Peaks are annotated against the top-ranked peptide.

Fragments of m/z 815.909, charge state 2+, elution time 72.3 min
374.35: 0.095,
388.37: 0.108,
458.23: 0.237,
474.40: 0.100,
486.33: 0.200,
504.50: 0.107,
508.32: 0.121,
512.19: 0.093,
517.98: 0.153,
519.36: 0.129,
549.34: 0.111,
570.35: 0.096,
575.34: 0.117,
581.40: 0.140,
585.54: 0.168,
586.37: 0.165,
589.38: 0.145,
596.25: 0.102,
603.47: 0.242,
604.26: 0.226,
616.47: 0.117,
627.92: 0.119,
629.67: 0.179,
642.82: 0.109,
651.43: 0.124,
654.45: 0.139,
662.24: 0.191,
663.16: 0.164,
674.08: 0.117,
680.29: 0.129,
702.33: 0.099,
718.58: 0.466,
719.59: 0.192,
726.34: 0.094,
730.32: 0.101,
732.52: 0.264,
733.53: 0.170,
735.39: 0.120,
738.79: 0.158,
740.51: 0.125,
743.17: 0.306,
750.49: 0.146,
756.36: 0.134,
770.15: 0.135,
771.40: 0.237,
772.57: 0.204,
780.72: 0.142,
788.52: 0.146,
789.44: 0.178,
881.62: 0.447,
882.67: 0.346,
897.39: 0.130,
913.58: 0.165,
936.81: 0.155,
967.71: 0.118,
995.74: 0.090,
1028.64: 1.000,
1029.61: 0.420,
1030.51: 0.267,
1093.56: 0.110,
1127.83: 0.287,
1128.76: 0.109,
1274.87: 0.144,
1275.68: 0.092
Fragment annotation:
ion	m/z
y8	1028.64
y6	718.58
y7	881.62
y8 M+1	1029.61
y9	1127.83
b6-H2O	732.52
b5	603.47
b4-H2O	486.33
y6 M+1	719.59
b5-H2O	585.54
b7	913.58
b6	750.49
y10	1274.87
y9 M+1	1128.76
b4	504.50
y10 M+1	1275.68
Possible sequences: {"ENIFVFYAETLER": 0.99}
Elemental formula: C76H111N17O23
Share of listed intensity explained: 39%
Bond coverage: 5 of 12
From protein: Amidinotransferase (TCDM_02841, V5B5E2)
Measured neutral mass: 1629.803 Da
Order not shown by the fragments: E1-I3, A8-R13

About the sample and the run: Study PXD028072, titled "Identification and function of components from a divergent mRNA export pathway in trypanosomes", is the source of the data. Organism: Trypanosoma cruzi Dm28c. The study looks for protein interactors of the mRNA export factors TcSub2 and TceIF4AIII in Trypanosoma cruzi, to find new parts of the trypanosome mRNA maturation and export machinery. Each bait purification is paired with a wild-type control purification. The enzyme used for digestion was trypsin. Spectra from LTQ Orbitrap XL ETD. MS2 resolution: low (0.5 m/z tolerance).